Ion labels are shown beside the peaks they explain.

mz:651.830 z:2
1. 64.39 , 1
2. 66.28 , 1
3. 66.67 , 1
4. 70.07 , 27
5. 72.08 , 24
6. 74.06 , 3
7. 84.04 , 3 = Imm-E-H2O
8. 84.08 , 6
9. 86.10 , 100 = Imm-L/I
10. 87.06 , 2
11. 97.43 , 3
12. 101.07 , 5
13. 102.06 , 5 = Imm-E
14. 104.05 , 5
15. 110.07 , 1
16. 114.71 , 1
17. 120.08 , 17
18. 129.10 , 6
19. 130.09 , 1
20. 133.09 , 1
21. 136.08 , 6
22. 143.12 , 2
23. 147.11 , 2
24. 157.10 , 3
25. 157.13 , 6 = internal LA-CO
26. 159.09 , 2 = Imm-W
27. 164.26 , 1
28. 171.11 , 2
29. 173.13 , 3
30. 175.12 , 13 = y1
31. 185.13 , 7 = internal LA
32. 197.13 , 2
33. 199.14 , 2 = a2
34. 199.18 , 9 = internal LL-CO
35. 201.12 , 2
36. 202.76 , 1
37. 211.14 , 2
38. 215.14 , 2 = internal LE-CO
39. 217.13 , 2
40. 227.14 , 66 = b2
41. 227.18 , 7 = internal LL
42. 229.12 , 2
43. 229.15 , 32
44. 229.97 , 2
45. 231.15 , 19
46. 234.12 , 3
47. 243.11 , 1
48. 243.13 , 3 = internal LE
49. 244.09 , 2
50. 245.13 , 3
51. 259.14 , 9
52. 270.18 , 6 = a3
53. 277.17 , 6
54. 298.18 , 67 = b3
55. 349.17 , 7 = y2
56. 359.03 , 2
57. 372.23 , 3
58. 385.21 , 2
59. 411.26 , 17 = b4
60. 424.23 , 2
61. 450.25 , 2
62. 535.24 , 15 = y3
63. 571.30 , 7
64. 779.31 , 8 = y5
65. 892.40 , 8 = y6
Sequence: (ac)-ALALLEDWC(pam)R
Assignment confidence: confident, 99%
Formula: C58H91N15O17S; Calculated monoisotopic mass: 1301.6438 Da; Species: Homo sapiens; Order not shown by the fragments: A1-L2, E6-D7

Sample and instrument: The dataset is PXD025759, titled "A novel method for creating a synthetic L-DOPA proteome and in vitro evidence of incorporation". Sample organism: Homo sapiens. Sample details: strain: SH-SY5Y; material: cell lysate tryptic digest (pooled, untreated cells); treatment: none (unconverted control digest); dose: none. The protease here was trypsin. Instrument used: Q Exactive.